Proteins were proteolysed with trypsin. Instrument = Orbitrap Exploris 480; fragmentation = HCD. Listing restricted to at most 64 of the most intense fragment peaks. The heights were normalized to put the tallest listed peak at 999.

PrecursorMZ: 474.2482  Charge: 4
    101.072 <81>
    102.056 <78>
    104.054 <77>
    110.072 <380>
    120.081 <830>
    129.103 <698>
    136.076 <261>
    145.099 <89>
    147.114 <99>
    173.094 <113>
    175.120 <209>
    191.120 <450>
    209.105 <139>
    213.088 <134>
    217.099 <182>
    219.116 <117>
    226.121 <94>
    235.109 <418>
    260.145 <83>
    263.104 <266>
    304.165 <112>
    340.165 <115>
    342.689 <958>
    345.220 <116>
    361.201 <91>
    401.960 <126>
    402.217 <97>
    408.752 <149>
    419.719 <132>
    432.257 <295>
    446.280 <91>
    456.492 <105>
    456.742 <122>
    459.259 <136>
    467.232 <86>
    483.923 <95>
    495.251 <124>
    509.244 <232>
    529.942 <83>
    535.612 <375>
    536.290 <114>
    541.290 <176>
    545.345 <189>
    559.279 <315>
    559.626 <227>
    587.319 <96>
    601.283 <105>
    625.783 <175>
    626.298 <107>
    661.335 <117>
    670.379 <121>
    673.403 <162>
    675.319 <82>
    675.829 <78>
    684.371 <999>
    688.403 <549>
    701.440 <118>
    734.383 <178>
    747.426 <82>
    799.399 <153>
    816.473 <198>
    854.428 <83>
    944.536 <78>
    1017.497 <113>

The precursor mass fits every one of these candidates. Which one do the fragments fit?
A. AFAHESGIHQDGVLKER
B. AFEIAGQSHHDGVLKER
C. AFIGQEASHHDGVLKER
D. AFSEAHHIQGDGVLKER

A, which is AFAHESGIHQDGVLKER.

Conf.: confident, 99%
Marked peaks:
175.12: y1
304.17: y2
432.26: y3
545.35: y4
701.44: y6
816.47: y7
944.54: y8
541.29: y9(2+)
361.20: y9(3+)
734.38: y13(2+)
535.61: y14(3+)
401.96: y14(4+)
559.28: y15(3+)
419.72: y15(4+)
219.12: b2
625.78: b12(2+)
675.32: b13(2+)
661.34: y12-NH3(2+)
191.12: a2
101.07: imm Q
102.06: imm E
110.07: imm H
120.08: imm F